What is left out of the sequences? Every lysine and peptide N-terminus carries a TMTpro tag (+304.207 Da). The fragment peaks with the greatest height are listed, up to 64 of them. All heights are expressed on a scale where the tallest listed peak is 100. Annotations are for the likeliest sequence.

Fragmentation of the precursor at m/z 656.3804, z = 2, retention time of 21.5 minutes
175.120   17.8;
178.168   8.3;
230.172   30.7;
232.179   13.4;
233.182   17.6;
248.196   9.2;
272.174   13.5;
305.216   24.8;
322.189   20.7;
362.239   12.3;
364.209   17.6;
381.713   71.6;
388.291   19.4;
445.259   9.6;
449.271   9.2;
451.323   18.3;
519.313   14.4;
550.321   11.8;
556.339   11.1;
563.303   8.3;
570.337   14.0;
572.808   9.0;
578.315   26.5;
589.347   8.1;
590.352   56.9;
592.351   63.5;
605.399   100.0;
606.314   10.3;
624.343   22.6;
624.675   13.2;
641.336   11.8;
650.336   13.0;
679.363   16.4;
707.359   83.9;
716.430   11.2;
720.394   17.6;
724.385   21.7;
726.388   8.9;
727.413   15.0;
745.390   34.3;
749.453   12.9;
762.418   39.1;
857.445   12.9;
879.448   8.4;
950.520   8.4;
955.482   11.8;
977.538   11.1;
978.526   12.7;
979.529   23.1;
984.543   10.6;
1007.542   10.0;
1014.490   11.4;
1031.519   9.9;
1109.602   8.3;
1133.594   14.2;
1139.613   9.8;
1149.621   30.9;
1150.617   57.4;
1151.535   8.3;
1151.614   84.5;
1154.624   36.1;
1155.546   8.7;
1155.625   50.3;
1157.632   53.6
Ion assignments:
y(1) +K: 451.323
y(3) +PG: 605.399
y(6) +SEE: 950.520
b(1) +G: 362.239
b(2) +S: 449.271
b(3) +E: 578.315
b(4) +E: 707.359
y(4)-H2O: 716.430
a(3): 550.321
a(4): 679.363
whole tag: 305.216
Putative IDs: {"GSEEPGK": "98%"}
Modifications: only the fixed ones
Chemical formula: C44[13C]14H96N10[15N]4O19
Calculated monoisotopic mass: 1310.7327 Da
Precursor error: +10.3 ppm
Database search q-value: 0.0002
Organism: Mus musculus
Residues whose order the peaks leave open: P5-G6

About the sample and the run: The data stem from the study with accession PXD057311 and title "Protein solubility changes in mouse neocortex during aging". Sample: Mus musculus. Conditions of this sample: run type: fraction series; material: neocortex; fraction: basic pH fraction 42. The digest was prepared with trypsin. The instrument in this experiment was Orbitrap Exploris 480; ions were fragmented by HCD.